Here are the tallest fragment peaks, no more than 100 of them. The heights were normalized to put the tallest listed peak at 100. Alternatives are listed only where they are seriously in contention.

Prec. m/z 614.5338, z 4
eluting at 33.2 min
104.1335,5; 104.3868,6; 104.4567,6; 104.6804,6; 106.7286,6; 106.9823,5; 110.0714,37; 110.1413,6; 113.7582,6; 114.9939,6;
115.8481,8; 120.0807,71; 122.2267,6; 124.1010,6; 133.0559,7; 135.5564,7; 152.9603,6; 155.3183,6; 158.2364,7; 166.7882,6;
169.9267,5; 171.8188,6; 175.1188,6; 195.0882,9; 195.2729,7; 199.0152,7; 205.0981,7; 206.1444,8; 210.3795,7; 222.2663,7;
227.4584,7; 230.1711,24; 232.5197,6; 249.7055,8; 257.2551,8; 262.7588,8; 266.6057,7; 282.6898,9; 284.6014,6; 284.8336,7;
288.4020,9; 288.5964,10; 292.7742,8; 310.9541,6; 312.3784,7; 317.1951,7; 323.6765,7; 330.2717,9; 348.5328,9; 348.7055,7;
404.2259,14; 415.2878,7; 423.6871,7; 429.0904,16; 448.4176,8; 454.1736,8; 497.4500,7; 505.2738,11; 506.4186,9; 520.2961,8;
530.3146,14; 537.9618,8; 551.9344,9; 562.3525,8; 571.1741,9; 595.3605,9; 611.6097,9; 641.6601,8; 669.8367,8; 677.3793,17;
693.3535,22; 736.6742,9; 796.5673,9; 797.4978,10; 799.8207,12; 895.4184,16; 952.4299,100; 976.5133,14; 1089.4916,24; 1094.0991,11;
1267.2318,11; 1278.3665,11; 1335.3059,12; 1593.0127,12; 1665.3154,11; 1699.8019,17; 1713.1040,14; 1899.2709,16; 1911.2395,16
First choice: FGK[+229.1629]DNTENAC[+57.0215]HGSDSTTSAAR, 0.99
PTMs: a TMT 6/10/11-plex tag on K3 and carbamidomethylation on C10 | Error: +1.1 ppm | Backbone bonds with an ion: 11 of 20 | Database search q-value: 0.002 | Source protein: Nucleoside-diphosphate kinase (MGAL_10B068071, A0A8B6C6M3)
Matched peaks: Imm-H = 110.0714 | Imm-F = 120.0807 | y1 = 175.1188 | b2 = 205.0981 | tag ion = 230.1711 | y3 = 317.1951 | y4 = 404.2259 | y5 = 505.2738 | internal-GK[+229.1629]D = 530.3146 | b3 = 562.3525 | b4 = 677.3793 | y7 = 693.3535 | y9 = 895.4184 | y10 = 952.4299 | y11 = 1089.4916

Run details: Sampled organism(s): Mytilus galloprovincialis. Sample details: run type: fraction series; material: gills; mixed conditions: control, solvent control (acetone) and TDCPP 10 µg/L at 7 and 28 days; extract: high pH reversed-phase peptide fraction; fraction: fraction 7. The proteins underwent trypsin digestion. Mass spectrometer: LTQ Orbitrap Elite.